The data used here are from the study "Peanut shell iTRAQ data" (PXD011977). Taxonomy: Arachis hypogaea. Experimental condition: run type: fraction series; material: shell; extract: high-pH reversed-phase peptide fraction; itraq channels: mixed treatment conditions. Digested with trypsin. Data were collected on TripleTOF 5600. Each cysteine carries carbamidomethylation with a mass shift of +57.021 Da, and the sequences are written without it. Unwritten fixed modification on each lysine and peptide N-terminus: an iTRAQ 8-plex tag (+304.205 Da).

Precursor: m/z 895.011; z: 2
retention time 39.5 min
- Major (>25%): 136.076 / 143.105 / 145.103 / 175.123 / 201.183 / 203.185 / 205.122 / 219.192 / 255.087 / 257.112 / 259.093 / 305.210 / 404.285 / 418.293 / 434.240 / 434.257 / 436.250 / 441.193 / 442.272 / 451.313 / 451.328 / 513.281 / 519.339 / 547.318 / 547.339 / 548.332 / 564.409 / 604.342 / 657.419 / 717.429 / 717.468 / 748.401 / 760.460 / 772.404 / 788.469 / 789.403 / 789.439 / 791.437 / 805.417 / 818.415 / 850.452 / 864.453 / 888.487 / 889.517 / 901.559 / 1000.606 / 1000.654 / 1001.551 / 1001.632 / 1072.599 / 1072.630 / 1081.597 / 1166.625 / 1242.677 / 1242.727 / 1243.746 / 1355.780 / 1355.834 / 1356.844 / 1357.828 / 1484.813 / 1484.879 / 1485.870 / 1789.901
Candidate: ELGIAIVPYSPLGR
ID confidence: 99%
Intensity explained: 35% | Bonds covered: 9 of 13 | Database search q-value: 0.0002
Peak identities: {"b(1)": 434.257, "y(13)": 1355.780, "b(3)": 604.342, "y(7)": 789.439, "y(10)": 1072.630, "b(6)": 901.559, "tag ion": 305.210, "y(9)": 1001.551, "b(4)": 717.429, "y(8)": 888.487, "imm. Y": 136.076, "b(5)": 788.469, "b(7)": 1000.654, "y(4)": 442.272, "y(7)-NH3": 772.404, "y(1)": 175.123, "b(2)": 547.339, "y(12)": 1242.727, "y(8)-NH3^2": 436.250, "a(2)": 519.339}